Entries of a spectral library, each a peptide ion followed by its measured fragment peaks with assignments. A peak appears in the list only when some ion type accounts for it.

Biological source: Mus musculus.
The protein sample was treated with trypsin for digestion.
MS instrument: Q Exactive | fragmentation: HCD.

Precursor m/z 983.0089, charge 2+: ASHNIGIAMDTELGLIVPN
171.112	3	internal IG
213.086	17	y2-NH3
230.113	100	y2
284.196	4	internal IGI
296.134	3	b3
329.181	13	y3
410.177	11	b4
495.264	3	a5
523.261	10	b5
580.283	7	b6
611.778	5	b12-H2O++
620.783	8	b12++
693.366	16	b7
696.833	3	b14-H2O++
697.329	4	b14-NH3++
705.834	8	b14++
764.403	10	b8
895.440	7	b9
1010.466	6	b10
1111.525	5	b11
1222.545	3	b12-H2O
1240.560	13	b12
1353.644	7	b13
1410.665	16	b14
1495.749	3	a15
1523.748	15	b15
1636.835	9	b16
1735.909	7	b17
Certainty: secure